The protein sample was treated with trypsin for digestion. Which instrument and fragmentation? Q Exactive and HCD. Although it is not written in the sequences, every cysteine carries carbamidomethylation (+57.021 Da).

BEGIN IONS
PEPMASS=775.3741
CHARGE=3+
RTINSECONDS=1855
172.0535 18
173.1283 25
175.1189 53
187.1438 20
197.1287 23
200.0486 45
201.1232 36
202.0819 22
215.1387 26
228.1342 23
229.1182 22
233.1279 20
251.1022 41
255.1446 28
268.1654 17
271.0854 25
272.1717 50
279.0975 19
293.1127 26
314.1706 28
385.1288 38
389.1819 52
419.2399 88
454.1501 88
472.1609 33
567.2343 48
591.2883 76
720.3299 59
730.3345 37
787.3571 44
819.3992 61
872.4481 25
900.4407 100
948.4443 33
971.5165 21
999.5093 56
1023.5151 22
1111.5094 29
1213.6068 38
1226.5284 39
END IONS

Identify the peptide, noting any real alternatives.
TIRDEDGIVVDYEVEGDFPR [secure]

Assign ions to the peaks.
y1 = 175.1189 | a2 = 187.1438 | b2-H2O = 197.1287 | internal-EV-CO = 201.1232 | b2 = 215.1387 | internal-EV = 229.1182 | internal-DY-CO = 251.1022 | y2-NH3 = 255.1446 | y2 = 272.1717 | internal-DY = 279.0975 | internal-YE = 293.1127 | internal-VVD = 314.1706 | y3 = 419.2399 | y5 = 591.2883 | y6 = 720.3299 | b6 = 730.3345 | b7 = 787.3571 | y7 = 819.3992 | a8 = 872.4481 | b8 = 900.4407 | y8 = 948.4443 | a9 = 971.5165 | b9 = 999.5093 | y9 = 1111.5094 | b11 = 1213.6068 | y10 = 1226.5284

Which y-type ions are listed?
y1, y2, y3, y5, y6, y7, y8, y9 and y10.